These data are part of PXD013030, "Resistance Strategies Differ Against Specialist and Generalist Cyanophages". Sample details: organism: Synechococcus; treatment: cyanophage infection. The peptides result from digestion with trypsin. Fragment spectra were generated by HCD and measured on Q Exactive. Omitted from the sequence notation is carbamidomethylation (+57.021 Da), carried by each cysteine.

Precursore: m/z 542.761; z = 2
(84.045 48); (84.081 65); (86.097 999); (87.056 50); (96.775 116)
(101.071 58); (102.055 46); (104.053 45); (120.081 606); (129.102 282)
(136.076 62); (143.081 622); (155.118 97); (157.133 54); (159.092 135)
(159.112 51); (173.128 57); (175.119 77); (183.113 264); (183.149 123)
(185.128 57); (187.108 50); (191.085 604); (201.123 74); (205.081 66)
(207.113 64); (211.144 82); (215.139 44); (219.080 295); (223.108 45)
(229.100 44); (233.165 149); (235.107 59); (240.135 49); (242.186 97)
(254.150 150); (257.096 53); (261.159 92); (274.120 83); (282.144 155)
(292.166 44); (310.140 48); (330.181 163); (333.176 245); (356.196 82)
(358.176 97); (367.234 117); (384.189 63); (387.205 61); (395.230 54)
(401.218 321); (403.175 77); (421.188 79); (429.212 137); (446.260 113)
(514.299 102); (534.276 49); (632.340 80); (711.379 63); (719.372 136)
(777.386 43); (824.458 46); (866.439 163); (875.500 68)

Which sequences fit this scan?
SMFSWLKDA - 0.99

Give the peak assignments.
205.08,y2
333.18,y3
446.26,y4
632.34,y5
719.37,y6
866.44,y7
219.08,b2
191.09,a2
207.11,FS-CO internal
235.11,FS internal
242.19,LK internal
274.12,SW internal
387.21,SWL internal
403.18,FSW-H2O internal
421.19,FSW internal
84.08,K-NH3 immonium
86.10,L/I immonium
104.05,M immonium
120.08,F immonium
159.09,W immonium

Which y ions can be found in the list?
y2, y3, y4, y5, y6 and y7.

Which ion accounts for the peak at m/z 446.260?
m/z: 446.260 | Ion: y4 | Description: the last 4 residues (LKDA), charge 1+

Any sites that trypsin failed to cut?
missed=1; after K7.

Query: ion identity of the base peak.
The peak at m/z 86.097 comes from L/I immonium, that is, the immonium ion of leucine or isoleucine.